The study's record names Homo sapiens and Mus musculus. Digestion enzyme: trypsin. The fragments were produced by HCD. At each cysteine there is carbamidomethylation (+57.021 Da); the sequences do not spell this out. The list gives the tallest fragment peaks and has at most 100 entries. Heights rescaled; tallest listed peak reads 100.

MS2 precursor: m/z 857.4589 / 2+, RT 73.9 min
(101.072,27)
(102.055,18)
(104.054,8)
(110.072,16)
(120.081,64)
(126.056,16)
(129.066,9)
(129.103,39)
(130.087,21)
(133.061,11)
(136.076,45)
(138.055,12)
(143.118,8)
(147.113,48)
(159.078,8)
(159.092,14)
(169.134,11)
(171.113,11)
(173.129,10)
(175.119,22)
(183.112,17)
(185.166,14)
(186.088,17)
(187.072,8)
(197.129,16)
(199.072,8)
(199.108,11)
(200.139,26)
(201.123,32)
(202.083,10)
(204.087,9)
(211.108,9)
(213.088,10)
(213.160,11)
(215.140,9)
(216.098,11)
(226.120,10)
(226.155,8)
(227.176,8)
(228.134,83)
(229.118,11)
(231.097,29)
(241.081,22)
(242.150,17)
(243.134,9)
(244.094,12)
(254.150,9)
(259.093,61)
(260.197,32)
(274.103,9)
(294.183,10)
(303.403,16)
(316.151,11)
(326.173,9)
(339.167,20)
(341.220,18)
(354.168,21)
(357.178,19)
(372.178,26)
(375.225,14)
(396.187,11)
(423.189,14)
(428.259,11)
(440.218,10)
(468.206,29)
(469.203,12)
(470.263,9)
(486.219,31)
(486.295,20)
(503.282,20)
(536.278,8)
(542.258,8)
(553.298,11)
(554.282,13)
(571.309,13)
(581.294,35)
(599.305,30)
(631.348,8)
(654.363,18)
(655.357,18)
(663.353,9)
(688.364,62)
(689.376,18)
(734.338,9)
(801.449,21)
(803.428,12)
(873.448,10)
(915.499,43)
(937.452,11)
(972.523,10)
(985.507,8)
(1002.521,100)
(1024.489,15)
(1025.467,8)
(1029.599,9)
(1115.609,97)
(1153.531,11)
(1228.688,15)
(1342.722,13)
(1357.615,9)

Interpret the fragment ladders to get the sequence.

Precursor m/z = 857.4589, charge = 2+, neutral mass = 1712.903 Da.

y series, read from the C-terminus, beginning at water plus a proton (19.018):
y1 147.113: +128.095 = K
y2 260.197: +113.084 = L/I
y3 375.225: +115.028 = D
y4 503.282: +128.057 = Q
y5 631.348: +128.066 = Q
y6 688.364: +57.016 = G
y7 801.449: +113.085 = L/I
y8 915.499: +114.050 = N
y9 1002.521: +87.022 = S
y10 1115.609: +113.088 = L/I
y11 1228.688: +113.079 = L/I
y12 1342.722: +114.034 = N
From: last y ion; to: whole peptide (MH+); difference: 371.19 = a gap, left open

b series, N-terminal residue first, counted from a proton (1.007):
b2 259.093: +258.086 = maybe E + E
b3 372.178: +113.085 = L/I
b4 486.219: +114.041 = N
b5 599.305: +113.086 = L/I

Result: <258.086>LNLLSNLGQQDLK, incomplete where a mass is shown. L = Leu or Ile.

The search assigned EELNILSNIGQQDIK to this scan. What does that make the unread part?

The gap of 258.086 is EE, calculated 258.085.
The peptide's calculated mass is 1712.894 Da.

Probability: 99%
What each peak is: 147.113 y(1), 260.197 y(2), 375.225 y(3), 503.282 y(4), 631.348 y(5), 688.364 y(6), 801.449 y(7), 915.499 y(8), 1002.521 y(9), 1115.609 y(10), 1228.688 y(11), 1342.722 y(12), 259.093 b(2), 372.178 b(3), 486.219 b(4), 599.305 b(5), 129.103 y(1)-H2O, 130.087 y(1)-NH3, 985.507 y(9)-NH3, 663.353 y(12)-NH3++, 241.081 b(2)-H2O, 354.168 b(3)-H2O, 468.206 b(4)-H2O, 581.294 b(5)-H2O, 102.055 a(1), 231.097 a(2), 571.309 a(5), 143.118 int. IG-CO, 171.113 int. IG, 173.129 int. LS-CO, 183.112 int. LS-H2O, 186.088 int. GQ, 200.139 int. LN-CO, 201.123 int. LS, 202.083 int. SN, 215.140 int. EL-CO, 216.098 int. QD-CO, 227.176 int. IL, 228.134 int. LN, 229.118 int. DI, 243.134 int. EL, 244.094 int. QD, 339.167 int. ELN-H2O, 341.220 int. LNI, 357.178 int. ELN, 470.263 int. ELNI, 101.072 imm. Q